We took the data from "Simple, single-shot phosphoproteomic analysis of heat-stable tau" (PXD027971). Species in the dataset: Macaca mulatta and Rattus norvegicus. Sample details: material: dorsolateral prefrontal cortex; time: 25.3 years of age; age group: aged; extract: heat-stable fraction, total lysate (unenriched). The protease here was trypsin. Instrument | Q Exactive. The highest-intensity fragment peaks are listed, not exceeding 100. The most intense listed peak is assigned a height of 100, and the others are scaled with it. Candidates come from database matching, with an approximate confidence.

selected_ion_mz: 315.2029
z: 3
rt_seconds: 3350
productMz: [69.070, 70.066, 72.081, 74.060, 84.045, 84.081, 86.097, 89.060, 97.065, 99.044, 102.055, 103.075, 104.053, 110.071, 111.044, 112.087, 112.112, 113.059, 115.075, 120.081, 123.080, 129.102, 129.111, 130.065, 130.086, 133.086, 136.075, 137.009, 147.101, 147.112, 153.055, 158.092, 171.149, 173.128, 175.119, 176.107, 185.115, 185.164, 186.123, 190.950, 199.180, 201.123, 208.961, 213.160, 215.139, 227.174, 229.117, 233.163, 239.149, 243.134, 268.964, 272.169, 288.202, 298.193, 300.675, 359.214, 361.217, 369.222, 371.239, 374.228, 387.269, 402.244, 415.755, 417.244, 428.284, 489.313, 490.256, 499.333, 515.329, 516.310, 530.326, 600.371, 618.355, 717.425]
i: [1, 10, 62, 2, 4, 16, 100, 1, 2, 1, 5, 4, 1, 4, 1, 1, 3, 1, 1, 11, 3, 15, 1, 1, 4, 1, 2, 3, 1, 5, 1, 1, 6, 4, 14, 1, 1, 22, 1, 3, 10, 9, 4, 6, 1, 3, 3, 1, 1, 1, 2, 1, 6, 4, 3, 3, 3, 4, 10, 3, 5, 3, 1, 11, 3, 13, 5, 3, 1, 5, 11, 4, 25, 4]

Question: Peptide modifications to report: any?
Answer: No.

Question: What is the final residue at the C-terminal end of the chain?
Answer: Lysine, i.e. K.

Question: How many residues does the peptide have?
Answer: Its length is 8 residues.

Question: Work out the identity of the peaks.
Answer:
m/z 147.112: y1 +K
m/z 74.060: y1++
m/z 489.313: y4 +SVR
m/z 618.355: y5 +E
m/z 717.425: y6 +V
m/z 359.214: y6++
m/z 415.755: y7++ +L
m/z 227.174: b2 +LL
m/z 129.102: y1-H2O
m/z 130.086: y1-NH3
m/z 300.675: y5-H2O++
m/z 199.180: a2
m/z 185.164: int(LV-CO)
m/z 201.123: int(VE-CO)
m/z 213.160: int(LV)
m/z 229.117: int(VE)
m/z 72.081: imm(V)
m/z 84.045: imm(E-H2O)
m/z 84.081: imm(K-NH3)
m/z 86.097: imm(L/I)
m/z 102.055: imm(E)
m/z 112.087: imm(R-NH3)

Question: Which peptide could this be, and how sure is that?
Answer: LLVESVRK
How sure: probable
Next best: none

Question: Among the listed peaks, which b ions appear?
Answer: b2.